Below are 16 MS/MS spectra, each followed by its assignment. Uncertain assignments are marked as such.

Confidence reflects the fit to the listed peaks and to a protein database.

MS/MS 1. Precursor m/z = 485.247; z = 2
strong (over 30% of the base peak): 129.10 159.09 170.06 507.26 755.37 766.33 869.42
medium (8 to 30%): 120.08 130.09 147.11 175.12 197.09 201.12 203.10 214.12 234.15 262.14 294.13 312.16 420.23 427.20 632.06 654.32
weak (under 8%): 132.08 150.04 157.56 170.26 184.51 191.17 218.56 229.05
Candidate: VNTFSWSK picked at isotope +1, 0.99
Explained intensity: 53%; Bond coverage: 7 of 7
Annotated peaks: {"120.08": "imm(F)", "129.10": "y(1)-H2O", "130.09": "y(1)-NH3", "147.11": "y(1)", "159.09": "imm(W)", "197.09": "b(2)-NH3", "214.12": "b(2)", "234.15": "y(2)", "420.23": "y(3)", "507.26": "y(4)", "654.32": "y(5)", "755.37": "y(6)", "869.42": "y(7)"}

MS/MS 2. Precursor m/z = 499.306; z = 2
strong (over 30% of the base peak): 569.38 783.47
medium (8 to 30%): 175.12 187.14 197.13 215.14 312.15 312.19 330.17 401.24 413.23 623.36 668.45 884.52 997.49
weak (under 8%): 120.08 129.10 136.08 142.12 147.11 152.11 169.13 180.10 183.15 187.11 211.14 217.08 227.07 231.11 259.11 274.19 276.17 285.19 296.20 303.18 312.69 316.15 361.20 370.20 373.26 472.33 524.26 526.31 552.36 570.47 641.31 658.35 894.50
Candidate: LTDVPVVVR, 0.99
Explained intensity: 64%; Bond coverage: 8 of 8; Species: Trichoplusia ni
Annotated peaks: {"175.12": "y(1)", "187.14": "a(2)", "197.13": "b(2)-H2O", "215.14": "b(2)", "217.08": "internal-TD", "274.19": "y(2)", "285.19": "y(5)^2", "296.20": "internal-VPV", "316.15": "internal-TDV", "330.17": "b(3)", "373.26": "y(3)", "472.33": "y(4)", "552.36": "y(5)-NH3", "569.38": "y(5)", "668.45": "y(6)", "783.47": "y(7)", "884.52": "y(8)"}

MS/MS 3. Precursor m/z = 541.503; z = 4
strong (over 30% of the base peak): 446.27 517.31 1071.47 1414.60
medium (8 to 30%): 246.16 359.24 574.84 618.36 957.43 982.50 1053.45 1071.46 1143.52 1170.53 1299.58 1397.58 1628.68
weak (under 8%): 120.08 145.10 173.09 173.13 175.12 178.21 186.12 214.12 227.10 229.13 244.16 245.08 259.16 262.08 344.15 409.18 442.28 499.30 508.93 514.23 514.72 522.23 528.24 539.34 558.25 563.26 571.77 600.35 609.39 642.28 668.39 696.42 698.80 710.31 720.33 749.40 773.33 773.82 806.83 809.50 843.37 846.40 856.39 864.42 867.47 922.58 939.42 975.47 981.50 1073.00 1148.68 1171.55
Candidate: N(+0.98)GVHYHFTNVEDMTASIAR, 0.98
Explained intensity: 78%; Bond coverage: 12 of 18; Species: Trichoplusia ni
Annotated peaks: {"120.08": "imm(F)", "145.10": "internal-TA-CO", "173.09": "internal-TA", "175.12": "y(1)", "186.12": "internal-NV-CO", "214.12": "internal-NV", "229.13": "y(2)-NH3", "245.08": "internal-ED", "246.16": "y(2)", "259.16": "y(5)^2", "344.15": "internal-VED", "359.24": "y(3)", "409.18": "b(4)", "446.27": "y(4)", "499.30": "y(5)-H2O", "517.31": "y(5)", "600.35": "y(6)-H2O", "618.36": "y(6)", "698.80": "b(12)-H2O^2", "749.40": "y(7)", "773.33": "b(13)^2", "864.42": "y(8)", "939.42": "b(8)-H2O", "957.43": "b(8)", "1053.45": "b(9)-H2O", "1071.47": "b(9)", "1170.53": "b(10)", "1299.58": "b(11)", "1397.58": "b(12)-NH3", "1414.60": "b(12)", "1628.68": "b(14)-H2O"}

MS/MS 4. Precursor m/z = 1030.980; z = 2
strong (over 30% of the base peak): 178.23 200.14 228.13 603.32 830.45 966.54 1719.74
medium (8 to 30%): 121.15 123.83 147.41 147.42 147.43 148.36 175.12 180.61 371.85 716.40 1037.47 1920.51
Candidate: NIIDDNSDDDINLSQNVR picked at isotope +1, 0.90
Explained intensity: 57%; Bond coverage: 6 of 17; Species: Trichoplusia ni
Annotated peaks: {"175.12": "y(1)", "200.14": "a(2)", "228.13": "b(2)", "603.32": "y(5)", "716.40": "y(6)", "830.45": "y(7)", "1719.74": "y(15)"}

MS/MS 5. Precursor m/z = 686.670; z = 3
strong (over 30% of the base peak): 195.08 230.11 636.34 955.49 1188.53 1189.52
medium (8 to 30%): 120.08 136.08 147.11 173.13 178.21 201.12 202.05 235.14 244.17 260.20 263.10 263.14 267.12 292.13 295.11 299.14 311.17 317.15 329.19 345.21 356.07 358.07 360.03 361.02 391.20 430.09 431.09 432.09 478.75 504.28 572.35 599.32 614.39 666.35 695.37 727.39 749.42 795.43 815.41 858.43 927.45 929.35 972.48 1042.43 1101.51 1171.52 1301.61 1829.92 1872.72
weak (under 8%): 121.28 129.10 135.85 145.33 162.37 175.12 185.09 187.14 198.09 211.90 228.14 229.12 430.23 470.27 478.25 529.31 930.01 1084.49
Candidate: DSIPKPTESENIPENEEK picked at isotope +2, 0.25
Annotated peaks: {"129.10": "y(1)-H2O", "147.11": "y(1)", "858.43": "y(7)", "927.45": "y(16)^2", "955.49": "b(9)", "972.48": "y(8)", "1084.49": "b(10)", "1101.51": "y(9)", "1171.52": "y(10)-NH3", "1188.53": "y(10)"}

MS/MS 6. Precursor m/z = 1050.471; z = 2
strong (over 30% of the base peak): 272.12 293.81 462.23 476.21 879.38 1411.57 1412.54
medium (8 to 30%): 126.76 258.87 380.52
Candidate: VGDFGLVTAMNDTSNDGEEK picked at isotope +1, 0.85
Explained intensity: 60%; Bond coverage: 5 of 19
Annotated peaks: {"272.12": "b(3)", "462.23": "y(4)", "476.21": "b(5)", "879.38": "y(8)", "1411.57": "y(13)"}

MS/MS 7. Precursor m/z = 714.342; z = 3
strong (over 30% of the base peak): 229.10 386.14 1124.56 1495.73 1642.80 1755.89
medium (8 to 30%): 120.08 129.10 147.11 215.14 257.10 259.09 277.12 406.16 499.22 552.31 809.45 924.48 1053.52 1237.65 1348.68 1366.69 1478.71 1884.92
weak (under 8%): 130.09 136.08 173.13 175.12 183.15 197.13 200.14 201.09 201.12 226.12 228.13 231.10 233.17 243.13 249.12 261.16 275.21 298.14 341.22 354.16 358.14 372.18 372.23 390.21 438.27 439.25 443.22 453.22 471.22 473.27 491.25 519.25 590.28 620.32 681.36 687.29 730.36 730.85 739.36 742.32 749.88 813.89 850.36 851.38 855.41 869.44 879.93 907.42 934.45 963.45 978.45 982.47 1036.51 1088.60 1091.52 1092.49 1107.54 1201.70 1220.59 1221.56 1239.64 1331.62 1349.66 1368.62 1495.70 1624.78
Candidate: C(+39.99)LELFEELAEDKENYKK, 0.75
Annotated peaks: {"120.08": "imm(F)", "129.10": "y(1)-H2O", "130.09": "y(1)-NH3", "136.08": "imm(Y)", "147.11": "y(1)", "201.09": "internal-AE", "215.14": "internal-LE-CO", "229.10": "a(2)", "231.10": "internal-EE-CO", "233.17": "internal-LF-CO", "243.13": "internal-LE", "249.12": "internal-FE-CO", "257.10": "b(2)", "259.09": "internal-EE", "261.16": "internal-LF", "275.21": "y(2)", "277.12": "internal-FE", "354.16": "internal-EEL-H2O", "358.14": "a(3)", "372.18": "internal-EEL", "386.14": "b(3)", "406.16": "internal-FEE", "438.27": "y(3)", "443.22": "internal-EELA", "471.22": "a(4)", "499.22": "b(4)", "519.25": "internal-ELFE", "552.31": "y(4)", "681.36": "y(5)", "739.36": "y(12)-H2O^2", "809.45": "y(6)", "869.44": "y(14)-H2O^2", "924.48": "y(7)", "934.45": "y(15)-NH3^2", "1053.52": "y(8)", "1107.54": "y(9)-NH3", "1124.56": "y(9)", "1237.65": "y(10)", "1348.68": "y(11)-H2O", "1349.66": "y(11)-NH3", "1366.69": "y(11)", "1478.71": "y(12)-NH3", "1495.73": "y(12)", "1624.78": "y(13)-H2O", "1642.80": "y(13)", "1755.89": "y(14)", "1884.92": "y(15)"}

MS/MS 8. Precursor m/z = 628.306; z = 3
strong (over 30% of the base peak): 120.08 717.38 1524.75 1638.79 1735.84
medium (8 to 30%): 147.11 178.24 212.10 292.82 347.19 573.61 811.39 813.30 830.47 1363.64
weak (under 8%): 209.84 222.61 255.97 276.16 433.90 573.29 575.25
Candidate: FPNTDVDELLEQLAEK and a sodium ion in place of a proton (+21.982 Da), position not fixed by the fragments, 0.90
Species: Trichoplusia ni
Annotated peaks: {"120.08": "imm(F)", "147.11": "y(1)", "212.10": "internal-PN", "276.16": "y(2)", "347.19": "y(3)", "575.25": "b(5)", "717.38": "y(6)", "811.39": "y(14)-NH3^2", "830.47": "y(7)", "1524.75": "y(13)", "1638.79": "y(14)", "1735.84": "y(15)"}

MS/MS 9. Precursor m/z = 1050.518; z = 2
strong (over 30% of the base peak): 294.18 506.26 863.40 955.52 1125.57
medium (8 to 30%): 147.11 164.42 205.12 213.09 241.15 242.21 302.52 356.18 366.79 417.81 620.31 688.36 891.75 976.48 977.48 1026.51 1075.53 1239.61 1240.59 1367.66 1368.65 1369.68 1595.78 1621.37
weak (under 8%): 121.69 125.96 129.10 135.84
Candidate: (+27.99)-VLDSPDAHLVYELNPDFK, 0.80
Annotated peaks: {"129.10": "y(1)-H2O", "147.11": "y(1)", "213.09": "internal-PD", "241.15": "b(2)", "294.18": "y(2)", "356.18": "b(3)", "506.26": "y(4)", "620.31": "y(5)", "863.40": "b(8)", "976.48": "b(9)", "977.48": "b(17)^2", "1075.53": "b(10)", "1367.66": "b(12)"}

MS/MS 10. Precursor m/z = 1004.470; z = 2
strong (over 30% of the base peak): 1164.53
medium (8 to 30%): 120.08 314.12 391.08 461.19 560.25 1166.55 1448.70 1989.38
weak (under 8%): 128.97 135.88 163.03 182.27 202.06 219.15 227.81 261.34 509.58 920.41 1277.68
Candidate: C(+39.99)AVFVGNLPFAMEDDALR, 0.40
Annotated peaks: {"120.08": "imm(F)", "314.12": "b(3)", "461.19": "b(4)", "560.25": "b(5)", "920.41": "y(8)", "1164.53": "y(10)", "1448.70": "y(13)"}

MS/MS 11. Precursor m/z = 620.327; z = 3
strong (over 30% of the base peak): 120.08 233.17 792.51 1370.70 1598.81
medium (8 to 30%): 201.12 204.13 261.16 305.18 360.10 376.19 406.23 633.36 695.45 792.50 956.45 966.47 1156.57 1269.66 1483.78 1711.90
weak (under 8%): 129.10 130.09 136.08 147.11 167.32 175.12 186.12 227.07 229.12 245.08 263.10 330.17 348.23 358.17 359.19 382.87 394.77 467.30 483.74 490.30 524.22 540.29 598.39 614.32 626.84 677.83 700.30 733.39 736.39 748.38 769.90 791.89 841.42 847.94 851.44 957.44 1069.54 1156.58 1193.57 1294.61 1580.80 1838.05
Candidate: FLDITLHRDN(+0.98)NITTGK, 0.95
Explained intensity: 67%; Bond coverage: 12 of 15
Annotated peaks: {"120.08": "imm(F)", "129.10": "y(1)-H2O", "130.09": "y(1)-NH3", "147.11": "y(1)", "186.12": "y(2)-H2O", "201.12": "internal-LD-CO", "204.13": "y(2)", "229.12": "internal-LD", "233.17": "a(2)", "261.16": "b(2)", "305.18": "y(3)", "330.17": "internal-DIT", "376.19": "b(3)", "406.23": "y(4)", "524.22": "internal-HRDN(+0.98)", "614.32": "prec-H2O^3", "633.36": "y(6)", "733.39": "y(13)-H2O^2", "748.38": "y(7)", "1156.57": "y(10)", "1269.66": "y(11)", "1370.70": "y(12)", "1483.78": "y(13)", "1580.80": "y(14)-H2O", "1598.81": "y(14)", "1711.90": "y(15)"}

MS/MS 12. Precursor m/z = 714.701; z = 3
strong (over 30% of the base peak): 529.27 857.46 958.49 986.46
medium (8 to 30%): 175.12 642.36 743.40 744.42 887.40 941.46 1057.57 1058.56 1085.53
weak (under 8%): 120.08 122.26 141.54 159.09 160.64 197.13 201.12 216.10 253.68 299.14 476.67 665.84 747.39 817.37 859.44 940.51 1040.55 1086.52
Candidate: IN(+0.98)NAC(+57.02)LEAVVVTNTIPQER, 0.55 or INN(+0.98)AC(+57.02)LEAVVVTNTIPQER, 0.40
The fragments leave the site open.
Annotated peaks under the best match: {"175.12": "y(1)", "201.12": "a(2)", "216.10": "internal-TN", "529.27": "y(4)", "642.36": "y(5)", "743.40": "y(6)", "857.46": "y(7)", "887.40": "b(8)", "941.46": "y(8)-NH3", "958.49": "y(8)", "986.46": "b(9)", "1040.55": "y(9)-NH3", "1057.57": "y(9)", "1085.53": "b(10)"}

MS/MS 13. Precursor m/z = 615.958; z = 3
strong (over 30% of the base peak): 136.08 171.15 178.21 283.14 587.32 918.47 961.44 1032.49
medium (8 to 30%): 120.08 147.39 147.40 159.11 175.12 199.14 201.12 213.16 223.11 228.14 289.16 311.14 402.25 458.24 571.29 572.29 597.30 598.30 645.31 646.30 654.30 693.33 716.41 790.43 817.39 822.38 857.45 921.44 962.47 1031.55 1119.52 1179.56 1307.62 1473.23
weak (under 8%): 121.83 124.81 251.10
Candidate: YSSTVQFAGSHYDNLR picked at isotope +1, 0.99
Explained intensity: 38%; Bond coverage: 8 of 15; Species: Trichoplusia ni
Annotated peaks: {"120.08": "imm(F)", "136.08": "imm(Y)", "175.12": "y(1)", "223.11": "a(2)", "251.10": "b(2)", "402.25": "y(3)", "645.31": "y(11)-H2O^2", "654.30": "y(11)^2", "817.39": "y(6)", "961.44": "y(8)", "1032.49": "y(9)", "1179.56": "y(10)", "1307.62": "y(11)"}

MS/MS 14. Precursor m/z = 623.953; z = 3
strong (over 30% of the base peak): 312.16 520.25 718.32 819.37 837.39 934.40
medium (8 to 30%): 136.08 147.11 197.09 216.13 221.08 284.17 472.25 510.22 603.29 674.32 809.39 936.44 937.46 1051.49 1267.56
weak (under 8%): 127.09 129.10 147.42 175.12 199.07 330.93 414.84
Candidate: VN(-17.03)SVHPGYVDTDMTSHK, 0.70
Annotated peaks: {"129.10": "y(1)-H2O", "136.08": "imm(Y)", "147.11": "y(1)", "197.09": "b(2)", "284.17": "y(2)", "472.25": "y(4)", "520.25": "b(5)", "603.29": "y(5)", "674.32": "b(7)", "718.32": "y(6)", "819.37": "y(7)", "837.39": "b(8)", "934.40": "y(8)", "1051.49": "b(10)", "1267.56": "b(12)"}

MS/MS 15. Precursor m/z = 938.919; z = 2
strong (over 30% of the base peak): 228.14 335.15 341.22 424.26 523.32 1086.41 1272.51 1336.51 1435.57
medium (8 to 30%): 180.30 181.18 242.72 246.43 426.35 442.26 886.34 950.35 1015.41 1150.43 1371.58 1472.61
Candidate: (+43.01)-ALLTVWAEHM(+15.99)SEDC(+57.02)R, 0.85
Explained intensity: 81%; Bond coverage: 7 of 14
Annotated peaks: {"228.14": "b(2)", "335.15": "y(2)", "341.22": "b(3)", "424.26": "b(4)-H2O", "442.26": "b(4)", "523.32": "b(5)-H2O", "886.34": "y(7)-CH4SO", "950.35": "y(7)", "1150.43": "y(9)", "1272.51": "y(10)-CH4SO", "1336.51": "y(10)", "1371.58": "y(11)-CH4SO", "1435.57": "y(11)"}

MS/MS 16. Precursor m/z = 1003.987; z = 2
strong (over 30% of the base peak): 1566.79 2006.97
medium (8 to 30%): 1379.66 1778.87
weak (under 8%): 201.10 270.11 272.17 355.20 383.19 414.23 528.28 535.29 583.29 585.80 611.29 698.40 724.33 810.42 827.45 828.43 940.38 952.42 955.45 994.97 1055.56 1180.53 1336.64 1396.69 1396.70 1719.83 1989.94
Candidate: PMPDGLPEDIDEGRVNPR, 0.99
Explained intensity: 91%; Bond coverage: 9 of 17
Annotated peaks: {"201.10": "a(2)", "270.11": "internal-PDG", "272.17": "y(2)", "383.19": "internal-PDGL", "528.28": "y(9)^2", "583.29": "a(6)", "585.80": "y(10)^2", "611.29": "b(6)", "698.40": "y(6)", "810.42": "y(7)-NH3", "827.45": "y(7)", "952.42": "b(9)", "955.45": "y(17)^2", "994.97": "prec-H2O^2", "1055.56": "y(9)", "1180.53": "b(11)", "1379.66": "y(12)-NH3", "1396.69": "y(12)", "1566.79": "y(14)", "1778.87": "y(16)", "2006.97": "prec"}

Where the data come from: The study covers Spodoptera frugiperda and Trichoplusia ni. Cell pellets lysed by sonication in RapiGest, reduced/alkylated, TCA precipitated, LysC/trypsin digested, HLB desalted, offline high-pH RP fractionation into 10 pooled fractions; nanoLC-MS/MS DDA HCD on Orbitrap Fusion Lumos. The enzyme used for digestion was trypsin. Charge deconvolution was applied to those fragments whose charge was readable.